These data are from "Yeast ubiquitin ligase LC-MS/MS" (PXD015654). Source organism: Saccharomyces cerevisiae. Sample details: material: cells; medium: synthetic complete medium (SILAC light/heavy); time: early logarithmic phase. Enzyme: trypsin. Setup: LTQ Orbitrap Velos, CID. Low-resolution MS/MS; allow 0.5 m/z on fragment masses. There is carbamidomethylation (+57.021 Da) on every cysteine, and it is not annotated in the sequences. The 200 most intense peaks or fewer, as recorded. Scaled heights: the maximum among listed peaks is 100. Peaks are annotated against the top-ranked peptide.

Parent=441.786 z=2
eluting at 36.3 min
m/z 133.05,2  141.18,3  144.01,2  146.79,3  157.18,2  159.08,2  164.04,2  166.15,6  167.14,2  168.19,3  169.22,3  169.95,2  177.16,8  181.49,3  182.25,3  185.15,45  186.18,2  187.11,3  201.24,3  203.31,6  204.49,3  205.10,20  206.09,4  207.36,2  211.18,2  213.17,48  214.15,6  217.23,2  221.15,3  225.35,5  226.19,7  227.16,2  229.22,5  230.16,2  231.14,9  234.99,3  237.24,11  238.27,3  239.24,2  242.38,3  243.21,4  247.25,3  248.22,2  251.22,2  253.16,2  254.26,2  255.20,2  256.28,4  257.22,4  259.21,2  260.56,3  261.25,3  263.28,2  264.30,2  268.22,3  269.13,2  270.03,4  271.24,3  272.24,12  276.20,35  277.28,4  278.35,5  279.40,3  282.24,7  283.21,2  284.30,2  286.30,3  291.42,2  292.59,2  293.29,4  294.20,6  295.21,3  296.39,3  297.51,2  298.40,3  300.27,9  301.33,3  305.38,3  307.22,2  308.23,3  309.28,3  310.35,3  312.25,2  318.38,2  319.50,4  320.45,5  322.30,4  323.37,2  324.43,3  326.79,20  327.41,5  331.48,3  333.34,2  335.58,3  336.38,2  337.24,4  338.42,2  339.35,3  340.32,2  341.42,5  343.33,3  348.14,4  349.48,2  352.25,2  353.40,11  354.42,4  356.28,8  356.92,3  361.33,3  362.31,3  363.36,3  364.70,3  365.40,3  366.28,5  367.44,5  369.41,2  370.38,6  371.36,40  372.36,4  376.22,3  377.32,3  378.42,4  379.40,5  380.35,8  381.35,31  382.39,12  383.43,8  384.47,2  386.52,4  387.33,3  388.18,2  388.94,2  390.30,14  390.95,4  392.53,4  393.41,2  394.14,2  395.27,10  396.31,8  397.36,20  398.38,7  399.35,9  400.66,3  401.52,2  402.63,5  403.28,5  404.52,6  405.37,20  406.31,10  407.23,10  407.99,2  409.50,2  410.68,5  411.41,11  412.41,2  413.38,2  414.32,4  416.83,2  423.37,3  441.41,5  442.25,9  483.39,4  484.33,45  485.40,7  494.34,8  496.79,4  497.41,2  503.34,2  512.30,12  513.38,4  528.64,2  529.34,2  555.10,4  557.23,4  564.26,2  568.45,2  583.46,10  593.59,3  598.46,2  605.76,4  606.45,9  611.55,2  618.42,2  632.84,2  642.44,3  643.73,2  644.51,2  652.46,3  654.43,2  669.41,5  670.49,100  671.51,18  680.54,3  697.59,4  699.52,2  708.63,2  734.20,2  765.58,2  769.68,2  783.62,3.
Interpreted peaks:
| m/z | ion |
|---|---|
| 371.36 | y3 |
| 484.33 | y4 |
| 583.46 | y5 |
| 670.49 | y6 |
| 213.17 | b2 |
| 300.27 | b3 |
| 399.35 | b4 |
| 512.30 | b5 |
| 611.55 | b6 |
| 381.35 | b4-H2O |
| 185.15 | y1 or a2 |
| 272.24 | y2 or a3 |
| 372.36 | y3 isotope |
| 382.39 | b4-H2O isotope |
| 485.40 | y4 isotope |
| 513.38 | b5 isotope |
| 671.51 | y6 isotope |
Top candidate: VLSVLVSR(+10.01) - very strong
Molecular formula: C33[13C]6H73N7[15N]4O11 | Theoretical neutral mass: 881.5574 Da | Cleavages seen: 5 of 7 | Protein's organism: Saccharomyces cerevisiae | Precursor neutral mass: 881.557 Da